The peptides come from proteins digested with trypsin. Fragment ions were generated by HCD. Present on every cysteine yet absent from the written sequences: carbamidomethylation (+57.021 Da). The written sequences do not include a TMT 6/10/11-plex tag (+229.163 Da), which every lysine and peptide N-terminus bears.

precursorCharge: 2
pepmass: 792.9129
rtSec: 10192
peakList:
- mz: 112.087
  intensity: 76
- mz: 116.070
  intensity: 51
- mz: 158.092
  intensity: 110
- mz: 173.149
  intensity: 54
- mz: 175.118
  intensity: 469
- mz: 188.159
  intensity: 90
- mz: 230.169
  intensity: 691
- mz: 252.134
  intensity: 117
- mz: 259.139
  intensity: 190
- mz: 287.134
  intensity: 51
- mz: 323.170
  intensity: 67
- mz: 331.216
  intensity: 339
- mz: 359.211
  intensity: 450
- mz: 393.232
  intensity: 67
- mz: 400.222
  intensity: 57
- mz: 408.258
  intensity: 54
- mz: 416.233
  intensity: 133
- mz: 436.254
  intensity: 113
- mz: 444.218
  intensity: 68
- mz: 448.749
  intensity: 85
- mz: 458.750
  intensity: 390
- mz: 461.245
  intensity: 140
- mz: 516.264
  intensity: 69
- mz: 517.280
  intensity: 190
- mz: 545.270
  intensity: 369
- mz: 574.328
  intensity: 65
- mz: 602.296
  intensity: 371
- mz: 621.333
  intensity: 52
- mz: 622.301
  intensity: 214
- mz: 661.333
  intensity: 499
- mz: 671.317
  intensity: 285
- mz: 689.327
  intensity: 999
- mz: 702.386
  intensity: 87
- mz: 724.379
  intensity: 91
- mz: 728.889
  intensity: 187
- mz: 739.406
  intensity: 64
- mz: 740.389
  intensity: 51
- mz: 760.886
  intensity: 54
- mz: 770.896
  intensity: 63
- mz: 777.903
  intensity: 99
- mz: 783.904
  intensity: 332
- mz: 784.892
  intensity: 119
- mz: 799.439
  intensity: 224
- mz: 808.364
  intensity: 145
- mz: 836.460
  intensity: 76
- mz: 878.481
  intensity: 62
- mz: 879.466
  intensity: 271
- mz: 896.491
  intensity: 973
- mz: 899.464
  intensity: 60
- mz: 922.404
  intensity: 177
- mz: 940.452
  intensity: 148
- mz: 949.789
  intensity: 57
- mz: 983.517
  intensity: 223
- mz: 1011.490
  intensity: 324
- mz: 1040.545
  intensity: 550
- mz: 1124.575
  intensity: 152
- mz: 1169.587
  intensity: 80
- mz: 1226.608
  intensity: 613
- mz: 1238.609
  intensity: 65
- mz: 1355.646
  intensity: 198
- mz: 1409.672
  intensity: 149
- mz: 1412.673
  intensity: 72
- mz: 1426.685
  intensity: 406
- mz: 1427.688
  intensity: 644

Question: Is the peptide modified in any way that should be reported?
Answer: No, nothing to report.

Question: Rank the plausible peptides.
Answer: EGEGSPPGALGGATR
Certainty: 99%

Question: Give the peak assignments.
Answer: 112.087 Imm-R-NH3; 158.092 y1-NH3; 175.118 y1; 230.169 tag ion; 252.134 internal-PPG; 259.139 y2-NH3; 287.134 internal-GGAT; 323.170 internal-PPGA; 331.216 a1; 359.211 b1; 400.222 y9++; 416.233 b2; 436.254 internal-PPGAL; 444.218 y5-NH3; 448.749 y10++; 461.245 y5; 517.280 a3; 545.270 b3; 574.328 y6; 602.296 b4; 661.333 a5; 671.317 b5-H2O; 689.327 b5; 702.386 y8; 783.904 prec-H2O++; 799.439 y9; 878.481 y10-H2O; 879.466 y10-NH3; 896.491 y10; 940.452 b8; 983.517 y11; 1011.490 b9; 1040.545 y12; 1124.575 b10; 1169.587 y13; 1226.608 y14; 1238.609 b12

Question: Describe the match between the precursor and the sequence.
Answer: That is an error of +0.4 ppm, since the calculated m/z is 792.9126.